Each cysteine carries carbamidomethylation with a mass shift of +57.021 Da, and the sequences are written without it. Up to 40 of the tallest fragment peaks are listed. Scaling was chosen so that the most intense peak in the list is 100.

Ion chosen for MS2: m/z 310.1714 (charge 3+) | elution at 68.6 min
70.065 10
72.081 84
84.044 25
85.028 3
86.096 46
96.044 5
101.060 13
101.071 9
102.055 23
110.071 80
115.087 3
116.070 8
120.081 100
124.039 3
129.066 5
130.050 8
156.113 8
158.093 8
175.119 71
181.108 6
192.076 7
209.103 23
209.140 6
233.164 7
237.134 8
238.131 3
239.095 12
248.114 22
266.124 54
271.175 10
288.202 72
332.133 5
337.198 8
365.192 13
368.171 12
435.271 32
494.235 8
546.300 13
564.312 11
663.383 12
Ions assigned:
175.119 → y1 +R
288.202 → y2 +L
435.271 → y3 +F
564.312 → y4 +E
663.383 → y5 +V
129.066 → b2 +GA
266.124 → b3 +H
365.192 → b4 +V
494.235 → b5 +E
158.093 → y1-NH3
271.175 → y2-NH3
546.300 → y4-H2O
248.114 → b3-H2O
101.071 → a2
238.131 → a3
337.198 → a4
181.108 → AH-CO internal
209.103 → AH internal
209.140 → HV-CO internal
237.134 → HV internal
72.081 → imm(V)
84.044 → imm(E-H2O)
86.096 → imm(L/I)
102.055 → imm(E)
110.071 → imm(H)
120.081 → imm(F)
Top hit: GAHVEFLR 0.99
Mods: none
Elemental formula: C42H65N13O11
Mass error: -0.3 ppm
Backbone bonds with an ion: 6 of 7
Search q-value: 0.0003
Measured neutral mass: 927.492 Da

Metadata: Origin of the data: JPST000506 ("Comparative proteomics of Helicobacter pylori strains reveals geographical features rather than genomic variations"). Experimental condition: organism: Helicobacter pylori. The proteins underwent trypsin digestion.